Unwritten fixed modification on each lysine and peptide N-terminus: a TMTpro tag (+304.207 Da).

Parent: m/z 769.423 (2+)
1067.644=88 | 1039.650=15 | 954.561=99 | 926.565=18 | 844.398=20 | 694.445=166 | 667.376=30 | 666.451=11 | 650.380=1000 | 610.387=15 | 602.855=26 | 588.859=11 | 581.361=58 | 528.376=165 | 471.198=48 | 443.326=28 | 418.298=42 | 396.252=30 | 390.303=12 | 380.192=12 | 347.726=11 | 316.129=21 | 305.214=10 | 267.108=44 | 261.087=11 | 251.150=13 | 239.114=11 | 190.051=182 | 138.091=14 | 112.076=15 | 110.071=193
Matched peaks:
y3: 471.198
y6: 844.398
b1: 418.298
b2: 581.361
b3: 694.445
b5: 954.561
b6: 1067.644
b7^2: 602.855
b8^2: 667.376
y2-H2O: 316.129
a1: 390.303
a3: 666.451
a5: 926.565
a6: 1039.650
internal LHE: 380.192
H immonium: 110.071
tag ion: 305.214
Candidate: IYLPYLHEW (prob. 0.99)
Molecular formula: C71[13C]7H109N13[15N]2O17; Backbone bonds with an ion: 7 of 8; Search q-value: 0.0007; Protein match: Tumor susceptibility gene 101 protein (TSG101, Q99816); Observed mass: 1536.831 Da; Stretches of unproven order: P4-Y5

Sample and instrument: Species: Homo sapiens. The study asks how MEK inhibition changes the repertoire of MHC-I-presented peptides in NRAS or BRAF mutant melanoma cell lines. Quantitative immunopeptidomics, with ubiquitination and protein expression profiling, compared MEK inhibitor-treated cells with controls to find upregulated tumor antigens that can then be targeted with pMHC-specific T cell engagers and antibody drug conjugates. Protease: trypsin. Instrument = Orbitrap Exploris 480; fragmentation = HCD.